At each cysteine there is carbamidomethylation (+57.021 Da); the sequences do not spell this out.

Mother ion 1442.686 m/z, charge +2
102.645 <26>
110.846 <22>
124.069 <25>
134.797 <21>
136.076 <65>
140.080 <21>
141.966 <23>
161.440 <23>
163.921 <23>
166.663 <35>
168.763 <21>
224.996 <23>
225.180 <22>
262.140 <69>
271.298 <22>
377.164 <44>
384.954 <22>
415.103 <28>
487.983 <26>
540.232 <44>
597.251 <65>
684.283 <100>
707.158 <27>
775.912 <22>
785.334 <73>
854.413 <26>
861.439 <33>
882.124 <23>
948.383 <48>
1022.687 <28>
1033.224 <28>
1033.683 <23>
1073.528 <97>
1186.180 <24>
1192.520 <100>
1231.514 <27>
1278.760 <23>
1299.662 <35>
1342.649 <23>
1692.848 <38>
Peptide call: AIYDIERPDLITYEPFYTSGYDDK - 90%
Modified residues: none
Chemical formula: C133H190N28O44
Protein match: Actin-binding LIM protein 1 (ABLIM1, O14639)
Protein positions: 394-417
Species: Homo sapiens
Observed mass: 2883.357 Da
Residues the ladder does not order: A1-R7, P8-D9, L10-E14, P15-F16, D23-K24
Explained peaks:
102.645 <26> <?>
110.846 <22> <?>
124.069 <25> <?>
134.797 <21> <?>
136.076 <65> <Y immonium>
140.080 <21> <?>
141.966 <23> <?>
161.440 <23> <?>
163.921 <23> <?>
166.663 <35> <?>
168.763 <21> <?>
224.996 <23> <?>
225.180 <22> <?>
262.140 <69> <y2>
271.298 <22> <?>
377.164 <44> <y3>
384.954 <22> <?>
415.103 <28> <?>
487.983 <26> <?>
540.232 <44> <y4>
597.251 <65> <y5>
684.283 <100> <y6>
707.158 <27> <?>
775.912 <22> <?>
785.334 <73> <y7>
854.413 <26> <?>
861.439 <33> <b7>
882.124 <23> <?>
948.383 <48> <y8>
1022.687 <28> <?>
1033.224 <28> <?>
1033.683 <23> <?>
1073.528 <97> <b9>
1186.180 <24> <?>
1192.520 <100> <y10>
1231.514 <27> <?>
1278.760 <23> <?>
1299.662 <35> <?>
1342.649 <23> <?>
1692.848 <38> <b14>

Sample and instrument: Taxonomy: Homo sapiens. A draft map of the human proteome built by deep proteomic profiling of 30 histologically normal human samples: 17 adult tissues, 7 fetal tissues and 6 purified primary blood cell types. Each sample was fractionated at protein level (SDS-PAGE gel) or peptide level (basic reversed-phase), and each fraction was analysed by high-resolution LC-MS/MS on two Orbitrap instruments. Conditions of this sample: clinical group: histologically normal; time: adult; material: esophagus; extract: basic reversed-phase peptide fractionation; method: basic reversed-phase fractionation, LTQ Orbitrap Velos; fraction: 21. For digestion, trypsin was used. Ions fragmented via HCD.